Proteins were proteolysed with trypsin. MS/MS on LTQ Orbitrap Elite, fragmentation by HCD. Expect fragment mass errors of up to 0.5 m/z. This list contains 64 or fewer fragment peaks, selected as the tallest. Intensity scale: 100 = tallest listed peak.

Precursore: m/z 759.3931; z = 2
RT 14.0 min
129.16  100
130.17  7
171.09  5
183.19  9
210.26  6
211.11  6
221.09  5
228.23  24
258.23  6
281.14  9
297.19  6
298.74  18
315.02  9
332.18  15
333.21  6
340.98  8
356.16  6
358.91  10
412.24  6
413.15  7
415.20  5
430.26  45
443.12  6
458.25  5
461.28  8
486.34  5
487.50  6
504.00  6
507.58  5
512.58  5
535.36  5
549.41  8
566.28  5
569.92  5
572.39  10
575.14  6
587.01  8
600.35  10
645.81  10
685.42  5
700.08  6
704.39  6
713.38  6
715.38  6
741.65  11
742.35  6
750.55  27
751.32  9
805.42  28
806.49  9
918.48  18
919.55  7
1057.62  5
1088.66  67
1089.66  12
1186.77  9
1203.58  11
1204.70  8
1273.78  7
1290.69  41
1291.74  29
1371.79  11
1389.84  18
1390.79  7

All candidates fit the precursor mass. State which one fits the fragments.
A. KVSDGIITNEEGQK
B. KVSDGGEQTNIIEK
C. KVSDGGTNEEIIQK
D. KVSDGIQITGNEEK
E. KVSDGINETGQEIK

Candidate A: KVSDGIITNEEGQK.

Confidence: secure, 99%
Fragment ions:
129.16  y1-H2O
210.26  b2-H2O
211.11  b2-NH3
228.23  b2
258.23  y2-NH3
297.19  b3-H2O
332.18  y3
412.24  b4-H2O
413.15  b4-NH3
430.26  b4
461.28  y4
572.39  a6
600.35  b6
645.81  y12++
685.42  a7
704.39  y6
713.38  b7
750.55  prec-H2O++
805.42  y7
806.49  y7 iso1
918.48  y8
919.55  y8 iso1
1057.62  b10
1088.66  y10
1089.66  y10 iso1
1186.77  b11
1203.58  y11
1204.70  y11 iso1
1290.69  y12
1291.74  y12 iso1
1371.79  b13
1389.84  y13
1390.79  y13 iso1